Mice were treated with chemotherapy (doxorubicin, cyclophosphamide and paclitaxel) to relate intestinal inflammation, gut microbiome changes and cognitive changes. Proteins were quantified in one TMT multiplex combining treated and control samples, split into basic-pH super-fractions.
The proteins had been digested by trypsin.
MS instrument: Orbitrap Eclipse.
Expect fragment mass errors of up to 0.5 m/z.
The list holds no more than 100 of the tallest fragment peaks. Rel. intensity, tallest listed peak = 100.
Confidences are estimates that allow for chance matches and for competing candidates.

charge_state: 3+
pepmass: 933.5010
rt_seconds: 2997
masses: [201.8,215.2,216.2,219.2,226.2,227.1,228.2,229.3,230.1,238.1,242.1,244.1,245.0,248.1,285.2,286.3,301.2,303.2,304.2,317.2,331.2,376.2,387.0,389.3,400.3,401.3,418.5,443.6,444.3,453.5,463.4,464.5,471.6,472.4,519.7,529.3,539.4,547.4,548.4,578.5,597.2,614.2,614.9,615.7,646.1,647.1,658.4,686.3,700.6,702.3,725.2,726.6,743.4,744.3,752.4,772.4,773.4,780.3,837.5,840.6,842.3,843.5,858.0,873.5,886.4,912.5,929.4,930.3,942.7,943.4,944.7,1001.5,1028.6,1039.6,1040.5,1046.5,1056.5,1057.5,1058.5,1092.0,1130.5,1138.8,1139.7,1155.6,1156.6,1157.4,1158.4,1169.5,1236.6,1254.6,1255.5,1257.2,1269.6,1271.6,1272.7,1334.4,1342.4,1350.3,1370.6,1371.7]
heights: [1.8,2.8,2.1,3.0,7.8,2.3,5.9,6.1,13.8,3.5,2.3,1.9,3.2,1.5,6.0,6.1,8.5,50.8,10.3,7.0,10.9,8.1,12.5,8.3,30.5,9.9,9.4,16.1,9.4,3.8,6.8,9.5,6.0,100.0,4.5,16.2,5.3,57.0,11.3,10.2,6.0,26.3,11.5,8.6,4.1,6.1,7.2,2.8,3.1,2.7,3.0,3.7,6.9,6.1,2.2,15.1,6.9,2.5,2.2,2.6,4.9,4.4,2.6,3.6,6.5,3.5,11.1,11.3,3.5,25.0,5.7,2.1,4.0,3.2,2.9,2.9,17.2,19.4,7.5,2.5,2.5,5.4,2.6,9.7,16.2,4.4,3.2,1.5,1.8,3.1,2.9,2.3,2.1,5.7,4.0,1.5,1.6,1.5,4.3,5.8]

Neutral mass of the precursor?
2797.481 Da, calculated as (m/z − 1.00728) × 3.

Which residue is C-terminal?
It is arginine (R).

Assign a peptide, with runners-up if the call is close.
[+229.1629]-AVFPQNGLVVSSVDVQSVEPVDQR
Confidence: confident, 99%

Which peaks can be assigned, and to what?
ion	m/z
y2-18	285.2
b1	301.2
y2	303.2
b2	400.3
b2 M+1	401.3
b7(2+)	472.4
b3-18 or y9(2+)	529.3
b3	547.4
b3 M+1	548.4
b9(2+) or y10(2+)	578.5
y5	614.2
y6	743.4
b5	772.4
b5 M+1	773.4
y7	842.3
b6	886.4
y8	929.4
b7	943.4
b8	1056.5
y9	1057.5
y9 M+1	1058.5
b9	1155.6
y10	1156.6
y10 M+1	1157.4
y11	1271.6
y11 M+1	1272.7
y12	1370.6

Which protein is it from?
Major vault protein (Mvp, Q9EQK5), residues 626 to 649.

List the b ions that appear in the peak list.
b1, b2, b3, b5, b6, b7, b8 and b9.

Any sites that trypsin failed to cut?
It has none.

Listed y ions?
y2, y5, y6, y7, y8, y9, y10, y11 and y12.